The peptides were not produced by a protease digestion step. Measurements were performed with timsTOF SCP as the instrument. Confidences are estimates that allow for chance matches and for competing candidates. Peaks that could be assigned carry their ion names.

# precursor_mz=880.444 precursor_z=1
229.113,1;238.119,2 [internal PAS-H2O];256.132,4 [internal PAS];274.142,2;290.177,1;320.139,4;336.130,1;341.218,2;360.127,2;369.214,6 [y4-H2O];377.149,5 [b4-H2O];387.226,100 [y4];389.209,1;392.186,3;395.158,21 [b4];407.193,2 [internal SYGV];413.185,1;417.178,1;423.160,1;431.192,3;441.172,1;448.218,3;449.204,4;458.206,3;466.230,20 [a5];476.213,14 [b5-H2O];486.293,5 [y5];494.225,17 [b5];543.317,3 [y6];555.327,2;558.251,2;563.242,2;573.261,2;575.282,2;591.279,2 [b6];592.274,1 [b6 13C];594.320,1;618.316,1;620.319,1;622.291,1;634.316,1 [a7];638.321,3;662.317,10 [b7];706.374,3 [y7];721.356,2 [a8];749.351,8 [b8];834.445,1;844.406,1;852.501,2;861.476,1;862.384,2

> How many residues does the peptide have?
9 residues long.

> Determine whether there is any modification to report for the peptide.
No, nothing to report.

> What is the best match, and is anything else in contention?
#1 SSYGVPASL, probability 0.99

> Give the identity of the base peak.
The signal at m/z 387.226 is annotated y4: the last 4 residues (PASL), charge 1+.

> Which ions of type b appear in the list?
b4, b5, b6, b7 and b8.